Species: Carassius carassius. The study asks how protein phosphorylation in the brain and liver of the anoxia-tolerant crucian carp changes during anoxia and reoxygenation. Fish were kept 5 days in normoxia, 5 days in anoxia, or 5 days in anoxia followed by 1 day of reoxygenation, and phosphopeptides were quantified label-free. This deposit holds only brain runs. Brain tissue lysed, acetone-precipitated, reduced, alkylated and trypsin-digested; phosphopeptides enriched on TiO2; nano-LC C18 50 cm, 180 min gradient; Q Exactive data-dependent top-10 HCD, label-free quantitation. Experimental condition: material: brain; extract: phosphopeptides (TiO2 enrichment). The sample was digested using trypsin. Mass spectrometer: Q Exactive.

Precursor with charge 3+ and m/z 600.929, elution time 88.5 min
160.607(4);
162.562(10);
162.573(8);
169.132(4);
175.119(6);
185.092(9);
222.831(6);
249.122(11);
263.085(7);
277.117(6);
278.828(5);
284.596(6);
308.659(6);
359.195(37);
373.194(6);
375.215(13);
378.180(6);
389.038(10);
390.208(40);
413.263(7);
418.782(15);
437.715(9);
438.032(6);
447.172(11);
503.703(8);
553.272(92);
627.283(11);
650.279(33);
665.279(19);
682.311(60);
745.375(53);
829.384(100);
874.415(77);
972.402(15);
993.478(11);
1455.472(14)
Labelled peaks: 175.119 -> y1 +R, 390.208 -> y3 +SQ, 553.272 -> y4 +Y, 682.311 -> y5 +E, 829.384 -> y6 +F, 375.215 -> b3 +FAR, 972.402 -> b8, 665.279 -> y5-17, 745.375 -> b7-98, 373.194 -> b7-98^2+, 874.415 -> b8-98, 437.715 -> b8-98^2+, 249.122 -> int FE-28, 277.117 -> int FE
Plausible peptides: {"FARPGS(+79.97)FEFEYSQR": "very strong, 99%"}
PTMs: phosphorylation on S6
Chemical formula: C79H110N21O26P
Monoisotopic mass: 1799.7668 Da
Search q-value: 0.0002
From protein: Splicing factor, proline- and glutamine-rich-like (LOC113062037, A0A6P6LS55)
Residues: 380-393
Measured neutral mass: 1799.765 Da
Order taken from the database: F1-R3, P4-E8, S12-Q13